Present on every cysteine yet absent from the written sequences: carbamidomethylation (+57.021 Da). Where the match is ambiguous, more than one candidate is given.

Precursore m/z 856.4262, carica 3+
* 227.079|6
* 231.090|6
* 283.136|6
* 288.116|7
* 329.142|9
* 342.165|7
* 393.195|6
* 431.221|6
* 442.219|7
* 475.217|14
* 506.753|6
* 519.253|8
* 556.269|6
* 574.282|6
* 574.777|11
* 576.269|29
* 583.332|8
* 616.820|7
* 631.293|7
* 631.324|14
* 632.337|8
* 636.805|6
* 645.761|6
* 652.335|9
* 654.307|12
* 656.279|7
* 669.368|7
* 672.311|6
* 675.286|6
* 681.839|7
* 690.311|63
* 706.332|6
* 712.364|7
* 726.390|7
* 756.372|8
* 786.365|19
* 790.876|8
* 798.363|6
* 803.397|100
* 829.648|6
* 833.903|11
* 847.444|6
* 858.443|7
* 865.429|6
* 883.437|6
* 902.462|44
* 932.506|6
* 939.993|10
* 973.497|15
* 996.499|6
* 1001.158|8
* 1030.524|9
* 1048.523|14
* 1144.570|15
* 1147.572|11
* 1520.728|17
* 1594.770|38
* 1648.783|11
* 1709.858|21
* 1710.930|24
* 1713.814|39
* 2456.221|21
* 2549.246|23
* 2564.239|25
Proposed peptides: {"EAQLTEKFEALYNGAVINTGENR": "99%"}
PTMs: none; Calculated mass: 2566.2663 Da; Precursor mass error: -3.7 ppm; Explained intensity: 53%; Neutral mass: 2566.257 Da; Order not fixed by the main ion series: E1-Q3, T5-E6, K7-A10, L11-Y12, G20-R23
Ion assignments:
* 227.079|6 <?>
* 231.090|6 <?>
* 283.136|6 <?>
* 288.116|7 <TGE internal>
* 329.142|9 <b3+>
* 342.165|7 <?>
* 393.195|6 <y7-H2O++>
* 431.221|6 <?>
* 442.219|7 <b4+>
* 475.217|14 <y4+>
* 506.753|6 <y10-H2O++>
* 519.253|8 <?>
* 556.269|6 <?>
* 574.282|6 <b10++>
* 574.777|11 <?>
* 576.269|29 <y5+>
* 583.332|8 <?>
* 616.820|7 <?>
* 631.293|7 <?>
* 631.324|14 <?>
* 632.337|8 <?>
* 636.805|6 <?>
* 645.761|6 <?>
* 652.335|9 <?>
* 654.307|12 <b6-H2O+>
* 656.279|7 <?>
* 669.368|7 <?>
* 672.311|6 <b6+>
* 675.286|6 <?>
* 681.839|7 <?>
* 690.311|63 <y6+>
* 706.332|6 <?>
* 712.364|7 <b12++>
* 726.390|7 <?>
* 756.372|8 <?>
* 786.365|19 <y7-NH3+>
* 790.876|8 <?>
* 798.363|6 <?>
* 803.397|100 <y7+>
* 829.648|6 <?>
* 833.903|11 <?>
* 847.444|6 <?>
* 858.443|7 <?>
* 865.429|6 <?>
* 883.437|6 <?>
* 902.462|44 <y8+>
* 932.506|6 <?>
* 939.993|10 <?>
* 973.497|15 <y9+>
* 996.499|6 <b18++>
* 1001.158|8 <?>
* 1030.524|9 <y10+>
* 1048.523|14 <?>
* 1144.570|15 <y11+>
* 1147.572|11 <b10+>
* 1520.728|17 <b13-NH3+>
* 1594.770|38 <b14+>
* 1648.783|11 <b15-NH3+>
* 1709.858|21 <?>
* 1710.930|24 <?>
* 1713.814|39 <?>
* 2456.221|21 <?>
* 2549.246|23 <?>
* 2564.239|25 <?>

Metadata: Protease: trypsin.